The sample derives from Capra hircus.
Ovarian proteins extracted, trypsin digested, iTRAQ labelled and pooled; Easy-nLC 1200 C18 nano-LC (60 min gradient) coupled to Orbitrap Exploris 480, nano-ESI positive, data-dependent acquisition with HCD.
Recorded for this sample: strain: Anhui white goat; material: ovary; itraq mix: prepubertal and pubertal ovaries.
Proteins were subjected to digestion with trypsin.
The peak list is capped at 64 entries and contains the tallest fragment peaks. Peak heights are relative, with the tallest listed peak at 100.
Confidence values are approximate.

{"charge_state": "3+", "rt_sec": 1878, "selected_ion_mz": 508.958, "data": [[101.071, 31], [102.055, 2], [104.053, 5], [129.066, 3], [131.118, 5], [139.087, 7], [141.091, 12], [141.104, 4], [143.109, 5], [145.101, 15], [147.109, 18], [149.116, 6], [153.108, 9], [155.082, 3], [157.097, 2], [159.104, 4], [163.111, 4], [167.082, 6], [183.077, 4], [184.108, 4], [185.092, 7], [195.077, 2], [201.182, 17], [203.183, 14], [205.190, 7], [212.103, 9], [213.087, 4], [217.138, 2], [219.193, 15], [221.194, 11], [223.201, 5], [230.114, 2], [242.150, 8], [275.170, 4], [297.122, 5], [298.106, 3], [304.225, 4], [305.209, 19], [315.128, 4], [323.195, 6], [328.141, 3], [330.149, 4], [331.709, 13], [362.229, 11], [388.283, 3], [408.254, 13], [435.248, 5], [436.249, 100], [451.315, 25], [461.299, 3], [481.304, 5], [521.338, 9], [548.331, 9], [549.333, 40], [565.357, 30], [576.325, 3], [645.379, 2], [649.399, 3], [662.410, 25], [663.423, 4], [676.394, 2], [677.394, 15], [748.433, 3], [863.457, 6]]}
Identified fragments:
y1 451.315
y2 565.357
y3 662.410
y3++ 331.709
b1 436.249
b2 549.333
b3 677.394
b4 748.433
b5 863.457
y2-NH3 548.331
y3-NH3 645.379
y3-NH3++ 323.195
a1 408.254
a2 521.338
a3 649.399
PN-CO internal 184.108
DP-CO internal 185.092
PN internal 212.103
DP internal 213.087
LQ internal 242.150
QAD internal 315.128
imm(Q) 101.071
imm(M) 104.053
whole tag 305.209
Proposed peptide: [iTRAQ8plex]-MLQADPNK[iTRAQ8plex], 99%
Modifications: an iTRAQ 8-plex tag on the N-terminus and an iTRAQ 8-plex tag on K8 | Calculated mass: 1523.8591 Da | Intensity explained: 61% | Cleavages seen: 7 of 7 | Protein match: RNA-splicing ligase RtcB homolog (RTCB, A0A452GA81) | Position in protein: 199-206 | Taxon: Capra hircus | Observed mass: 1523.852 Da | Order not fixed by the main ion series: none